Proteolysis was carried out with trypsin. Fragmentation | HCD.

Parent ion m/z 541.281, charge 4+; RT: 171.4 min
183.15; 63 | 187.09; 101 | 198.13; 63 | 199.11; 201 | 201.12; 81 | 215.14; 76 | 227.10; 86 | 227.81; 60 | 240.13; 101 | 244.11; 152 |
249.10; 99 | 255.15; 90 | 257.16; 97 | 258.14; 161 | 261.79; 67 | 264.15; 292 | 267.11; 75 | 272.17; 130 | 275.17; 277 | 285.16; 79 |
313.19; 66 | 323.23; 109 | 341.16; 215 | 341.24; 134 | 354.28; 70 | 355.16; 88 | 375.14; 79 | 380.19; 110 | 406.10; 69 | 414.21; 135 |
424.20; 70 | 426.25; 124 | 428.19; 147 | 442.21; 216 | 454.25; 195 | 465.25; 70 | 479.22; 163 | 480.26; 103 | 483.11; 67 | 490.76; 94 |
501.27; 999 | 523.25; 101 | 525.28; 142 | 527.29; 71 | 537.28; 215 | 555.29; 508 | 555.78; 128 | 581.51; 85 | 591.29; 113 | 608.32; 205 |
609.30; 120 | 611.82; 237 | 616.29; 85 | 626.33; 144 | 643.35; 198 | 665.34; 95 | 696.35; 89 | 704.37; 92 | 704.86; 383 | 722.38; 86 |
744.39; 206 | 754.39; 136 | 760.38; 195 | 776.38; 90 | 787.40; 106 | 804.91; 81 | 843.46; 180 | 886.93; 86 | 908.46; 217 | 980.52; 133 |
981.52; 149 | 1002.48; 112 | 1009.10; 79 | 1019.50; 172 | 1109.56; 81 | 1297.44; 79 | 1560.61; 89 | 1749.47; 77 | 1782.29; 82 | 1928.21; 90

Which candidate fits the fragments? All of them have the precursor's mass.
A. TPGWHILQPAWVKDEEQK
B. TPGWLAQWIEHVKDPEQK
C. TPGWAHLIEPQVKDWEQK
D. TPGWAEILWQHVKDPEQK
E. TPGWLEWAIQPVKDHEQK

B, TPGWLAQWIEHVKDPEQK.

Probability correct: 0.99
Ions assigned: 275.17: y2, 501.27: y4, 616.29: y5, 744.39: y6, 843.46: y7, 980.52: y8, 490.76: y8 2+, 1109.56: y9, 611.82: y10 2+, 704.86: y11 2+, 199.11: b2, 442.21: b4, 555.29: b5, 626.33: b6, 754.39: b7, 257.16: y2-H2O, 258.14: y2-NH3, 696.35: y11-NH3 2+, 760.38: y12-NH3 2+, 424.20: b4-H2O, 537.28: b5-H2O, 608.32: b6-H2O, 414.21: a4, 527.29: a5, 227.10: internal-PE, 244.11: internal-GW, 249.10: internal-EH-H2O, 267.11: internal-EH, 341.16: internal-PGW, 355.16: internal-PEQ, 380.19: internal-IEH, 454.25: internal-PGWL, 480.26: internal-HVKD, 525.28: internal-PGWLA, 981.52: y8 13C